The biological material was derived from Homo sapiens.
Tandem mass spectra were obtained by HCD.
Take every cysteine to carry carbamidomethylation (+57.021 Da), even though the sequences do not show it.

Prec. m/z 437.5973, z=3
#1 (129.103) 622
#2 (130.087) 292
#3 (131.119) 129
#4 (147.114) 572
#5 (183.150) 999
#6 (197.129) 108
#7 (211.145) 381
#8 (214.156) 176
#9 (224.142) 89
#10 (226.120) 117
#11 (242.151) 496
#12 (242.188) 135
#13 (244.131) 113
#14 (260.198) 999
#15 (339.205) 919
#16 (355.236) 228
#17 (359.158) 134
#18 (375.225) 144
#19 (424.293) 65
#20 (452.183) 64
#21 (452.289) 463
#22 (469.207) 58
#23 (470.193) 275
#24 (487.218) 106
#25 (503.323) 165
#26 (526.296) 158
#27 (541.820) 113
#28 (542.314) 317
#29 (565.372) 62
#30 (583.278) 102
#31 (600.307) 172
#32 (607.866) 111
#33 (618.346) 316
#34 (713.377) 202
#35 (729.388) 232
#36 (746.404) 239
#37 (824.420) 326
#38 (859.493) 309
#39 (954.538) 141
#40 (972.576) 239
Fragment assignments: y1-H2O 129.103 | y1-NH3 130.087 | y1 147.114 | a2 183.150 | b2 211.145 | LQ-CO internal 214.156 | LQ internal 242.151 | y2-H2O 242.188 | DK internal 244.131 | y2 260.198 | b3 339.205 | LQL internal 355.236 | DKD internal 359.158 | y3 375.225 | a4 424.293 | b4 452.289 | QDKD internal 487.218 | y4 503.323 | b9²⁺ 526.296 | y9-H2O²⁺ 541.820 | y9-NH3²⁺ 542.314 | b5 565.372 | y5 618.346 | y6-NH3 729.388 | y6 746.404 | y7 859.493 | y8 972.576
Proposed peptides:
#1 PLQLLQDKDLK | 99%
Mass error: +7.3 ppm
Bonds covered: 9 of 10
Protein match: Endophilin-A3 (SH3GL3, Q99963)
Organism: Homo sapiens
Observed mass: 1309.770 Da
Stretches of unproven order: P1-L2